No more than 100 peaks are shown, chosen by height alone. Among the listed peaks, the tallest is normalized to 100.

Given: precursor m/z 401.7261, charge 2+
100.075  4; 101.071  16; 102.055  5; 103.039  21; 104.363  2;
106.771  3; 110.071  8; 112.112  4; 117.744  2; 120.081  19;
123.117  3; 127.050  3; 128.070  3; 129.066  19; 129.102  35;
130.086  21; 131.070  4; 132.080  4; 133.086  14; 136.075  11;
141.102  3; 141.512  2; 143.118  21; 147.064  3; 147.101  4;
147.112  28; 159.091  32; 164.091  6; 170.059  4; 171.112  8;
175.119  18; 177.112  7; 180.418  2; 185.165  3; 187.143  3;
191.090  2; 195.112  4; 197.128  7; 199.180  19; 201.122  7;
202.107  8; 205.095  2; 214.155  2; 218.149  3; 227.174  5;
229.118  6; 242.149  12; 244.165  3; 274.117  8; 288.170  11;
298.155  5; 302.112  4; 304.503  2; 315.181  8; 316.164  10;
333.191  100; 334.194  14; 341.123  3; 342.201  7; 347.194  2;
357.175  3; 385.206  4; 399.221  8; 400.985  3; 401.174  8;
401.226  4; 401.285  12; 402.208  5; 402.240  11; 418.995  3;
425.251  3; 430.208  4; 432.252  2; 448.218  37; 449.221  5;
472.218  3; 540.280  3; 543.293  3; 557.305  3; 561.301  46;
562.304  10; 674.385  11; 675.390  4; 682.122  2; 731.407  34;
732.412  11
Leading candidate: AGLIDWK (very strong)
Modified residues: none
Formula: C38H59N9O10
Error: -1.0 ppm
Cleavages seen: 6 of 6
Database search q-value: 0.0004
Source protein: Periplakin (Ppl, Q9R269)
Protein's organism: Mus musculus
Observed mass: 801.438 Da
Residues whose order the peaks leave open: none
Identified fragments: 147.112 [y1+], 333.191 [y2+], 448.218 [y3+], 561.301 [y4+], 674.385 [y5+], 731.407 [y6+], 129.066 [b2+], 242.149 [b3+], 129.102 [y1-H2O+], 130.086 [y1-NH3+], 315.181 [y2-H2O+], 316.164 [y2-NH3+], 430.208 [y3-H2O+], 543.293 [y4-H2O+], 101.071 [a2+], 214.155 [a3+], 143.118 [int. GL-CO], 171.112 [int. GL], 199.180 [int. LI-CO], 201.122 [int. ID-CO], 227.174 [int. LI], 229.118 [int. ID], 274.117 [int. DW-CO], 302.112 [int. DW], 342.201 [int. LID], 399.221 [int. GLID], 159.091 [immonium W], 334.194 [y2+ isotope], 449.221 [y3+ isotope], 562.304 [y4+ isotope], 675.390 [y5+ isotope], 732.412 [y6+ isotope]

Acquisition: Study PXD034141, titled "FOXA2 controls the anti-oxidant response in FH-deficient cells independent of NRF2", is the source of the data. Sample species: Mus musculus. Recorded for this sample: strain: Fh1fl/fl cell line; material: cells; genotype: wild type (Fh1 floxed); time: 48 hours culture; extract: RIME immunoprecipitation, on-bead tryptic digest. Digest: trypsin. Mass spectrometer Q Exactive HF, fragmentation HCD.